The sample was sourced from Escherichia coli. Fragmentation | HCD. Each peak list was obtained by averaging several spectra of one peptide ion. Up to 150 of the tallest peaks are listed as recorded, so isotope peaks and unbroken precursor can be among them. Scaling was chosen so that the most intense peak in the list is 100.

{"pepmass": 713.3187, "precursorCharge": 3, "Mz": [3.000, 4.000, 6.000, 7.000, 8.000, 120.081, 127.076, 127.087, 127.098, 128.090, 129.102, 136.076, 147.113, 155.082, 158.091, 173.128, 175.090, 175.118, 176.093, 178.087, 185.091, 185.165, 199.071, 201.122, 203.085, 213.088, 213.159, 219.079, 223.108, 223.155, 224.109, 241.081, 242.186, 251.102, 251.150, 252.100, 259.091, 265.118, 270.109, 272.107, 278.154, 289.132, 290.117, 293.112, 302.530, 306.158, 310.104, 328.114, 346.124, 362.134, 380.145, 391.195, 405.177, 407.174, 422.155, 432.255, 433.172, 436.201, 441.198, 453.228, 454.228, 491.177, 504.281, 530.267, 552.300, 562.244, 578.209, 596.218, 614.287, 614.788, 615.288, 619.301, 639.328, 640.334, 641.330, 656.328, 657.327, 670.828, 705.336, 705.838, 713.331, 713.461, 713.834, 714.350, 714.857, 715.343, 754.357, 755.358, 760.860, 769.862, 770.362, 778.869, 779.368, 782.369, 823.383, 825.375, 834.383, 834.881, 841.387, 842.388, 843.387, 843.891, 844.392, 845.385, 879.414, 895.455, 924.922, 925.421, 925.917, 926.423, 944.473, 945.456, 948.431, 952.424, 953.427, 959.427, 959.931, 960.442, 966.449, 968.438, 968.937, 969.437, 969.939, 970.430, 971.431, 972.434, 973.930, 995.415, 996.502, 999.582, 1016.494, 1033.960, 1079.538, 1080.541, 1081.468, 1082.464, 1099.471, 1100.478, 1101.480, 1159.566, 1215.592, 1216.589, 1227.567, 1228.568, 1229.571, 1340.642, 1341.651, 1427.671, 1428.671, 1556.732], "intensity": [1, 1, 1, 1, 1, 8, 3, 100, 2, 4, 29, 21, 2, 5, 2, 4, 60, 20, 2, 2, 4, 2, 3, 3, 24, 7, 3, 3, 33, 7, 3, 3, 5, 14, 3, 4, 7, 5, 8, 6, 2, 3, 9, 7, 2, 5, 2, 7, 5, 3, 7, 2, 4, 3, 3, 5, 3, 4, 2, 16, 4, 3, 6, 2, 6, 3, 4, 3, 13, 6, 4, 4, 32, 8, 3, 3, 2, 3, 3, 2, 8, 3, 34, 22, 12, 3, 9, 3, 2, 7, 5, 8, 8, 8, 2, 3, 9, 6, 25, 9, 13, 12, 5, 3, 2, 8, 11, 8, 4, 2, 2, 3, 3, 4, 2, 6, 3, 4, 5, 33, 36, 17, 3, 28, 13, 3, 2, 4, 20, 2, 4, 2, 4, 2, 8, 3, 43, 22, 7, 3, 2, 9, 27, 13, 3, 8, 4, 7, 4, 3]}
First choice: AMSYEESLKEESDSVFMR - very high
Formula: C90H140N22O34S2
Calculated mass: 2136.9344 Da
Explained intensity: 63%
Fragment ions: 120.081 imm(F); 136.076 imm(Y); 158.091 y1-NH3; 173.128 int. SL-CO; 175.090 a2; 175.118 y1; 176.093 a2 M+1; 201.122 int. SL; 203.085 b2; 219.079 int. MS; 223.108 int. SY-CO; 224.109 int. SY-CO M+1; 241.081 int. EE-H2O; 242.186 int. LK; 251.102 int. SY; 259.091 int. EE; 265.118 int. YE-CO; 272.107 b3-H2O; 289.132 y2-NH3; 290.117 b3; 293.112 int. YE; 306.158 y2; 328.114 int. EES-H2O; 346.124 int. EES; 362.134 int. SYE-H2O; 380.145 int. SYE; 422.155 int. YEE; 436.201 y3-NH3; 453.228 y3; 454.228 y3 M+1; 552.300 y4; 614.287 y10++; 614.788 y10++ M+1; 615.288 y10++ M+2; 639.328 y5; 640.334 y5 M+1; 641.330 y5 M+2; 670.828 y11++; 705.336 y12-H2O++; 705.838 y12-H2O++ M+1; 754.357 y6; 755.358 y6 M+1; 769.862 y13-H2O++; 770.362 y13-H2O++ M+1; 778.869 y13++; 779.368 y13++ M+1; 823.383 y7-H2O; 841.387 y7; 842.388 y7 M+1; 924.922 y15++; 925.421 y15++ M+1; 925.917 y15++ M+2; 926.423 y15++ M+3; 952.424 y8-H2O; 953.427 y8-H2O M+1; 959.427 y16-H2O++; 959.931 y16-H2O++ M+1; 960.442 y16-H2O++ M+2; 968.438 y16++; 968.937 y16++ M+1; 969.437 y16++ M+2; 969.939 y16++ M+3; 970.430 y8; 971.431 y8 M+1; 972.434 y8 M+2; 1033.960 y17++; 1081.468 y9-H2O; 1082.464 y9-H2O M+1; 1099.471 y9; 1100.478 y9 M+1; 1101.480 y9 M+2; 1227.567 y10; 1228.568 y10 M+1; 1229.571 y10 M+2; 1340.642 y11; 1341.651 y11 M+1; 1427.671 y12; 1428.671 y12 M+1; 1556.732 y13